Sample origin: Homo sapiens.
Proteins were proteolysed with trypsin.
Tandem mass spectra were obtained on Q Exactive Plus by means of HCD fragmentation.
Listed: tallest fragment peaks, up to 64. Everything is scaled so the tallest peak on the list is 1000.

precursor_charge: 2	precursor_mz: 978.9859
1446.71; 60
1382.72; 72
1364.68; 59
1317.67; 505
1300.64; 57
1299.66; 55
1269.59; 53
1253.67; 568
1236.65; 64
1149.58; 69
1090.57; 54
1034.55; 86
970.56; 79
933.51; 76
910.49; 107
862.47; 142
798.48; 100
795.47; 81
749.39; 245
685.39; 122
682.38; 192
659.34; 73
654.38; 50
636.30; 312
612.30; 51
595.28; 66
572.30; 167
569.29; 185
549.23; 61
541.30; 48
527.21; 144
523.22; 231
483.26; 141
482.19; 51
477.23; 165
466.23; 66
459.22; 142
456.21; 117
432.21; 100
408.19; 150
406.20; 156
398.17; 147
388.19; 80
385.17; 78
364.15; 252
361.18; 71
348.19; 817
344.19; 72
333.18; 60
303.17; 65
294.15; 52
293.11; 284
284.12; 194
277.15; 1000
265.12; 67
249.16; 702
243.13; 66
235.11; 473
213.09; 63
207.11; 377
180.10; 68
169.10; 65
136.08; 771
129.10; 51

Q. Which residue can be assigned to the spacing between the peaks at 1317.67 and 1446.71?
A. The observed gap, 129.04, agrees with the residue mass of glutamate (E), 129.04.

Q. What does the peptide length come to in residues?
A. It contains 17 residues.

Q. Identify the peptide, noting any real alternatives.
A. LYAYEPADTALLLDNM(ox)K (prob. 99%)

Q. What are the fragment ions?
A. 294.15 y2, 408.19 y3, 523.22 y4, 636.30 y5, 749.39 y6, 862.47 y7, 933.51 y8, 1034.55 y9, 1149.58 y10, 1317.67 y12, 659.34 y12^2, 1446.71 y13, 277.15 b2, 348.19 b3, 129.10 y1-H2O, 344.19 y3-CH4SO, 459.22 y4-CH4SO, 572.30 y5-CH4SO, 685.39 y6-CH4SO, 970.56 y9-CH4SO, 1253.67 y12-CH4SO, 1299.66 y12-H2O, 1300.64 y12-NH3, 1382.72 y13-CH4SO, 249.16 a2, 169.10 int PA, 207.11 int YA-CO, 235.11 int YA, 265.12 int YE-CO, 284.12 int PAD, 293.11 int YE, 364.15 int AYE, 385.17 int PADT, 398.17 int YAY, 456.21 int PADTA, 527.21 int YAYE, 569.29 int PADTAL, 136.08 immonium Y

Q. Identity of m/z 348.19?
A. The m/z 348.19 peak is b3, meaning the first 3 residues (LYA), charge 1+.

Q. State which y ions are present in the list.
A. y2, y3, y4, y5, y6, y7, y8, y9, y10, y12 and y13.

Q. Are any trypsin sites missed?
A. The peptide contains none.

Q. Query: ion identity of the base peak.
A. m/z 277.15: b2, the first 2 residues (LY), charge 1+.